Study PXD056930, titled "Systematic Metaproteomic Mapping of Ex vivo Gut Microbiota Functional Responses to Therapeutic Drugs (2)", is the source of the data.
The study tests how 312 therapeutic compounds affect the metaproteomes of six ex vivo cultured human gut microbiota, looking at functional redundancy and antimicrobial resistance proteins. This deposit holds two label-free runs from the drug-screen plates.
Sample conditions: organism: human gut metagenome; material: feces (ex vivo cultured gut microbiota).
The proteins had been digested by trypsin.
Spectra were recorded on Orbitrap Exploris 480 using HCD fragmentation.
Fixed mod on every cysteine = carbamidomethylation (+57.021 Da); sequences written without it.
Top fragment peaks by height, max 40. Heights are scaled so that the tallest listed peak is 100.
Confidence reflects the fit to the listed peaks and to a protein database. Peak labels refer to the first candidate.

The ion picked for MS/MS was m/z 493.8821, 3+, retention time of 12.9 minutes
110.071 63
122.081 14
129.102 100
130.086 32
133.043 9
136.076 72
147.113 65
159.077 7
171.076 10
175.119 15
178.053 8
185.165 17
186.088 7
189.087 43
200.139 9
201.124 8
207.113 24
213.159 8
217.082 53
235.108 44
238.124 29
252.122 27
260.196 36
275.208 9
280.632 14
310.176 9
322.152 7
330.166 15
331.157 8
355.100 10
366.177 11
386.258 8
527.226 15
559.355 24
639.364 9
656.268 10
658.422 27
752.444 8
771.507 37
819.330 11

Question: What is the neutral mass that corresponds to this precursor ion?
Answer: The neutral mass is 1478.624 Da, from (m/z − 1.00728) × 3.

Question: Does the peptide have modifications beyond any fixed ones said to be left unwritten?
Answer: No, there is none to report.

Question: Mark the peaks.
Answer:
mz,ion
147.113,y_1 +K
310.176,y_2 +Y
527.226,y_4 +GC
656.268,y_5 +E
819.330,y_6 +Y
366.177,b_3 +HLD
252.122,b_4++ +H
280.632,b_5++ +G
331.157,b_6++ +T
129.102,y_1-H2O
130.086,y_1-NH3
322.152,b_6-H2O++
110.071,H immonium
133.043,C(cam) immonium
136.076,Y immonium

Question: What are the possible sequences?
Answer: {"HLDHGTYEGCYK": 0.99}

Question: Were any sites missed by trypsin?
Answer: No, none.

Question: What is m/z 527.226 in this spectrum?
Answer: The signal at m/z 527.226 corresponds to y_4, namely the last 4 residues (GCYK), charge 1+.